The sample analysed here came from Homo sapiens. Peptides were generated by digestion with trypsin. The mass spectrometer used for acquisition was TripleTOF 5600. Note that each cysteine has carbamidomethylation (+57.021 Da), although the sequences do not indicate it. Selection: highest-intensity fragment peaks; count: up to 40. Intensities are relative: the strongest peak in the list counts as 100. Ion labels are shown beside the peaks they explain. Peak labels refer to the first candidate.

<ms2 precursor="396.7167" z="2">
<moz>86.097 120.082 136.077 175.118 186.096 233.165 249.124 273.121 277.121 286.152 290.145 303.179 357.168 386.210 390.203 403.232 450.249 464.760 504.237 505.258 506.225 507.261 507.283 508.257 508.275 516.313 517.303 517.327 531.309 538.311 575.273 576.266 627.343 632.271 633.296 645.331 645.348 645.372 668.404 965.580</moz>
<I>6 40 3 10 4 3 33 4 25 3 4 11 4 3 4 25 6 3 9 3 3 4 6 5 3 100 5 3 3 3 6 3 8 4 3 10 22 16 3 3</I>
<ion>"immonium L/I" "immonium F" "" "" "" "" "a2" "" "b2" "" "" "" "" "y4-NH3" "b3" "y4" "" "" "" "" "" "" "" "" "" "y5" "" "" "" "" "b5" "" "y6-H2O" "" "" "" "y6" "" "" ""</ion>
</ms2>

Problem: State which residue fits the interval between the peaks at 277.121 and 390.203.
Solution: For a gap of 113.082, the match is leucine or isoleucine (L/I), with residue mass 113.084.

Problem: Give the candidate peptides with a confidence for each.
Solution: FEIGQAK
How sure: probable, 90%

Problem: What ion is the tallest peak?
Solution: It is y5 at m/z 516.313: the last 5 residues (IGQAK), charge 1+.

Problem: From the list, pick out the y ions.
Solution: y4, y5 and y6.

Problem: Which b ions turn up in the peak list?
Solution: b2, b3 and b5.

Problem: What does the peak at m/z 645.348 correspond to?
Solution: What appears at m/z 645.348 is y6, namely the last 6 residues (EIGQAK), charge 1+.